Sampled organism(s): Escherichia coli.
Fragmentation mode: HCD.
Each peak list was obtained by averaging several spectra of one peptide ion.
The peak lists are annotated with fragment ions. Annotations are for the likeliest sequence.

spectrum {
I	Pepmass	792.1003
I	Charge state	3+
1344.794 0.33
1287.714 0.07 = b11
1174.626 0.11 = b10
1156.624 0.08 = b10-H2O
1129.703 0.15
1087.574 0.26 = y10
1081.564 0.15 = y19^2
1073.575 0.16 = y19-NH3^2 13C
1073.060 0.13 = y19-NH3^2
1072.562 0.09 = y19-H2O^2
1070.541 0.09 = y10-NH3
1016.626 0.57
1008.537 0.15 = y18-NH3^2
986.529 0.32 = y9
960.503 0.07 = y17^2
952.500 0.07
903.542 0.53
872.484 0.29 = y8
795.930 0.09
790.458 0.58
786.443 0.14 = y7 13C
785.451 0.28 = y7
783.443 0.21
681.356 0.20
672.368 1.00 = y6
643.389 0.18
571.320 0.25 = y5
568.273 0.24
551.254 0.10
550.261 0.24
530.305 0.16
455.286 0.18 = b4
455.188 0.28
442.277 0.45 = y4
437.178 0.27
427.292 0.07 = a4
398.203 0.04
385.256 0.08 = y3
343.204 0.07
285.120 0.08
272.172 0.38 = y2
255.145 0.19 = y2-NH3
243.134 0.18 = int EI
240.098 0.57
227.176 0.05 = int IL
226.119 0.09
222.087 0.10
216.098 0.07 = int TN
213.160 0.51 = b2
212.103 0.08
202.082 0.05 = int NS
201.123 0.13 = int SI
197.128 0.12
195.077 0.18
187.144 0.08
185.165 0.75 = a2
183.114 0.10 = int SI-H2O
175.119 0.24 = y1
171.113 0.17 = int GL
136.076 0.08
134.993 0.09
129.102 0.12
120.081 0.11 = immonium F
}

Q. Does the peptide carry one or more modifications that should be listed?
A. No modifications to list.

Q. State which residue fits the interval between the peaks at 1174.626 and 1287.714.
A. The spacing of 113.088 matches leucine or isoleucine (L/I), whose residue mass is 113.084.

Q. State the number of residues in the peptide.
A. 21 residues.

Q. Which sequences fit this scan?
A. IVEILDKFDTLTNSITEGLPR, probability 0.99

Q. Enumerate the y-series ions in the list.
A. y1, y2, y3, y4, y5, y6, y7, y8, y9, y10, y17 and y19.

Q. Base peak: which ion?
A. Ion y6 is the peak at m/z 672.368: the last 6 residues (TEGLPR), charge 1+.

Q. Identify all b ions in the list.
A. b2, b4, b10 and b11.